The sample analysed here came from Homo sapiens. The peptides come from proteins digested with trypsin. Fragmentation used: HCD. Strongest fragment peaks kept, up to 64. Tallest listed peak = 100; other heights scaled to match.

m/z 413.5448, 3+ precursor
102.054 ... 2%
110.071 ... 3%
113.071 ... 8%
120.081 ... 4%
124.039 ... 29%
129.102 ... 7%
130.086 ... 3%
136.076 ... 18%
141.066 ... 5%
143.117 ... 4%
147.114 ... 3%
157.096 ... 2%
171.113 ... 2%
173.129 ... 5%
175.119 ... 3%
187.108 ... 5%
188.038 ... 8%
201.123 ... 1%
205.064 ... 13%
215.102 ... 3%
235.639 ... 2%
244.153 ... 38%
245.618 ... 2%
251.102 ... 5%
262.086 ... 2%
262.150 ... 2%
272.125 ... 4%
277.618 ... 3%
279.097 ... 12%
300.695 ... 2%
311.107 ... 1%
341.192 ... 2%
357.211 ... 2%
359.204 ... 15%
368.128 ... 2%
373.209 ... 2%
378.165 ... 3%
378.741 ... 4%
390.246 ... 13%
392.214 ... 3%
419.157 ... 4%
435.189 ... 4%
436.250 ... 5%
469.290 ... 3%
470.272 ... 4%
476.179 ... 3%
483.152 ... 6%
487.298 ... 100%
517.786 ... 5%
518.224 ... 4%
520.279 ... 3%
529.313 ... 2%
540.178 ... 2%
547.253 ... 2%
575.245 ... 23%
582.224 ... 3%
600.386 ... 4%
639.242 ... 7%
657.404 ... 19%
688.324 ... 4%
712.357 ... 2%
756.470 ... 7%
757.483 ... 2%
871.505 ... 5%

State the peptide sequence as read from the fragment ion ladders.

The precursor at m/z 413.5448, charge 3+, has a neutral mass of 1237.613 Da.

Start at 19.018 (water plus a proton) and follow the y series from the C-terminus:
y1 147.114: +128.096 = K
y3 390.246: +243.132 = a gap that could be D + K, or R + S
y4 487.298: +97.052 = P
y5 600.386: +113.088 = L/I
y6 657.404: +57.018 = G
y7 756.470: +99.066 = V
y8 871.505: +115.035 = D
Whole peptide (MH+) minus the last y ion: 367.11 = an unassigned stretch

b ions read from the N-terminal end; the starting point is a proton (1.007):
b2 205.064: +204.057 = a gap that could be G + M(+15.99)
b3 368.128: +163.064 = Y
b4 483.152: +115.024 = D
b5 582.224: +99.072 = V
b6 639.242: +57.018 = G

Together the steps give [204.057]YDVGLP[243.132]K, with each open stretch written as its mass. Leu and Ile weigh the same, so both are written L.

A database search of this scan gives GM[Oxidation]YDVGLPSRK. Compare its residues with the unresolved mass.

204.057: GM[Oxidation], 204.057 by calculation
243.132: SR, 243.133 by calculation
Its calculated mass is 1237.613 Da, and the precursor gives 1237.613.

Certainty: 99%
Peak annotations:
m/z 147.114: y1
m/z 390.246: y3
m/z 487.298: y4
m/z 244.153: y4++
m/z 600.386: y5
m/z 300.695: y5++
m/z 657.404: y6
m/z 756.470: y7
m/z 378.741: y7++
m/z 871.505: y8
m/z 436.250: y8++
m/z 517.786: y9++
m/z 205.064: b2
m/z 368.128: b3
m/z 483.152: b4
m/z 582.224: b5
m/z 639.242: b6
m/z 129.102: y1-H2O
m/z 130.086: y1-NH3
m/z 469.290: y4-H2O
m/z 470.272: y4-NH3
m/z 235.639: y4-NH3++
m/z 141.066: b2-CH4SO
m/z 419.157: b4-CH4SO
m/z 518.224: b5-CH4SO
m/z 575.245: b6-CH4SO
m/z 392.214: p-CH4SO+++
m/z 143.117: internal GL-CO
m/z 157.096: internal VG
m/z 171.113: internal GL
m/z 187.108: internal DV-CO
m/z 215.102: internal DV
m/z 251.102: internal YD-CO
m/z 272.125: internal DVG
m/z 279.097: internal YD
m/z 311.107: internal M[Oxidation]Y
m/z 341.192: internal PSR
m/z 378.165: internal YDV
m/z 435.189: internal YDVG
m/z 136.076: imm Y